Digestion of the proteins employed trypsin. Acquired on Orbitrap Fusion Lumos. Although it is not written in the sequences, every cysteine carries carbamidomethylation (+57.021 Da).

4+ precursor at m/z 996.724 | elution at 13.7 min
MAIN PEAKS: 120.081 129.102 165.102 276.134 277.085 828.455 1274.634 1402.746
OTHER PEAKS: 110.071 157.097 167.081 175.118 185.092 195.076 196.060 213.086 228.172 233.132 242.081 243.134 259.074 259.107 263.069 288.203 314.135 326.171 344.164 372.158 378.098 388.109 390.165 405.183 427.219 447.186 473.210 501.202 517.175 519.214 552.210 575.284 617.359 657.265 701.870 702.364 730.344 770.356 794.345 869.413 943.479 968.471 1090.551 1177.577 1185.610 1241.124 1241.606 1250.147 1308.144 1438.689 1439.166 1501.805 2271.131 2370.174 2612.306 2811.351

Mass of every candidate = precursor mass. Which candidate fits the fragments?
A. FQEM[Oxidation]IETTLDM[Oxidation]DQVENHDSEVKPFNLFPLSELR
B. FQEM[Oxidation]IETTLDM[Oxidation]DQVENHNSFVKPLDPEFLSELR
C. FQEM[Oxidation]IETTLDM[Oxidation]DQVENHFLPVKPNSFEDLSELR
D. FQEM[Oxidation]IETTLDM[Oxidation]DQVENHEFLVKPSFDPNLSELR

The answer is D. A count of matched b and y ions gives 10 for A, 10 for B, 10 for C and 17 for D.

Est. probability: 99%
Peak annotations: y1 +R = 175.118, y2 +L = 288.203, y5 +LSE = 617.359, y7 +PN = 828.455, y8 +D = 943.479, y9 +F = 1090.551, y10 +S = 1177.577, y11 +P = 1274.634, y12 +K = 1402.746, y12++ = 701.870, y13 +V = 1501.805, y19 = 2271.131, y20 +V = 2370.174, y20++ = 1185.610, b2 +FQ = 276.134, b4 +EM[Oxidation] = 552.210, b6 +IE = 794.345, y21-NH3++ = 1241.124, y24-CH4SO = 2811.351, b2-NH3 = 259.107, b24-NH3++ = 1439.166, int(PS-CO) = 157.097, int(PS-H2O) = 167.081, int(PS) = 185.092, int(DP) = 213.086, int(VK) = 228.172, int(IE) = 243.134, int(EM[Oxidation]-H2O) = 259.074, int(DM[Oxidation]) = 263.069, int(EM[Oxidation]) = 277.085, int(DM[Oxidation]D) = 378.098, int(PSFD) = 447.186, int(EM[Oxidation]IE) = 519.214, imm H = 110.071, imm F = 120.081